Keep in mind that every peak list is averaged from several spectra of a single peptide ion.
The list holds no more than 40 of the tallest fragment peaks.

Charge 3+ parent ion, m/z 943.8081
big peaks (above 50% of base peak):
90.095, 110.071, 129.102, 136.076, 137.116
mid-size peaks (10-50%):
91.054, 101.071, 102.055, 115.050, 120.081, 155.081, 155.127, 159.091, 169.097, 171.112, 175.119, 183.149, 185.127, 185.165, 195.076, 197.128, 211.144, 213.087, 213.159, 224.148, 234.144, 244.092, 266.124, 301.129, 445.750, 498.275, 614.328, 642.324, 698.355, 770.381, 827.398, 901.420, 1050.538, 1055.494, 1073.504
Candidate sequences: {"LVEYHQMTAPLIGYYSK(+8.01)EAEAGNTK(+8.01)": 0.90}
Calculated mass: 2828.4026 Da; Intensity explained: 64%; Protein's organism: Escherichia coli; Order not fixed by the main ion series: L1-V2, E3-H5, T8-A9, P10-Y15, S16-K17, A19-E20, A21-T24
Marked peaks: 101.071 (imm. Q) | 102.055 (imm. E) | 110.071 (imm. H) | 136.076 (imm. Y) | 137.116 (y1-H2O) | 155.127 (y1) | 169.097 (internal AP) | 171.112 (internal IG) | 183.149 (internal PL-CO) | 185.165 (a2) | 211.144 (internal PL) | 213.159 (b2) | 224.148 (internal SK(+8.01)) | 266.124 (internal HQ) | 301.129 (internal YH) | 498.275 (y5) | 614.328 (a5) | 642.324 (b5) | 698.355 (y7) | 770.381 (b6) | 827.398 (y8) | 901.420 (b7) | 1050.538 (y10) | 1055.494 (b9-H2O) | 1073.504 (b9)

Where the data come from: Source species: Escherichia coli. Dissociation method: HCD.